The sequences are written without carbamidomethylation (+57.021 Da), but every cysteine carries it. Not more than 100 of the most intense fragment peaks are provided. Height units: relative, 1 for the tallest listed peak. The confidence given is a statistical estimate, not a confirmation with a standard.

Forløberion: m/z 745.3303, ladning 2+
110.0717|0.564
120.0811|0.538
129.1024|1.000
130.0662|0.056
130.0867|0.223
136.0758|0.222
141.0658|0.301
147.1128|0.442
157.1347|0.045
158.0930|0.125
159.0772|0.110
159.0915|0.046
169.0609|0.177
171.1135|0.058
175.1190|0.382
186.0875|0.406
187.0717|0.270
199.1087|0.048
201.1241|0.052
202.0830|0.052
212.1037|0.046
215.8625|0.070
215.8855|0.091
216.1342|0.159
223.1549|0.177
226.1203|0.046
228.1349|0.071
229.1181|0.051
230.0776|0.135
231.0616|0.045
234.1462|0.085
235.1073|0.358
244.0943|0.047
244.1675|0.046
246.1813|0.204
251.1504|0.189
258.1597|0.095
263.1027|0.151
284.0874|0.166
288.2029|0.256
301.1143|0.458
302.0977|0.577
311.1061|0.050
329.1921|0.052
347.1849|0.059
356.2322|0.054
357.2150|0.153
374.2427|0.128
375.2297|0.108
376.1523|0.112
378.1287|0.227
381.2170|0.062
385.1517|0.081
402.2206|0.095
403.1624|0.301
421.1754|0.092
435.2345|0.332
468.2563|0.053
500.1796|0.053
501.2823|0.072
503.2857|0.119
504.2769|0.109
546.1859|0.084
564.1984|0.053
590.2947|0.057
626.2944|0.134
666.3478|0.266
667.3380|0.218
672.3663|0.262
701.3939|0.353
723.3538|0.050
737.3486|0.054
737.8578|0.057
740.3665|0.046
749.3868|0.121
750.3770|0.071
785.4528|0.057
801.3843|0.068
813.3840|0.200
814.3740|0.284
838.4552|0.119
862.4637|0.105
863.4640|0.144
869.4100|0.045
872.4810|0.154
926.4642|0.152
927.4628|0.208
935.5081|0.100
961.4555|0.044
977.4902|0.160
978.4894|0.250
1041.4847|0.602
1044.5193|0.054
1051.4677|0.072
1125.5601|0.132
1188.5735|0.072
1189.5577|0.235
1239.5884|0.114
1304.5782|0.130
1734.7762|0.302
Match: no confident match
Neutral mass: 1488.646 Da

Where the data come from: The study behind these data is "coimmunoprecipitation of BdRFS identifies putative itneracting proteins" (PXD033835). The sample under study is from Brachypodium distachyon. The sample: material: leaf; health: healthy; extract: co-immunoprecipitation eluate, in-gel trypsin digest. Proteolytic enzyme: trypsin. Run on Q Exactive HF. These are deconvoluted peaks, so an ion of higher charge, the precursor included, can appear at its 1+ m/z.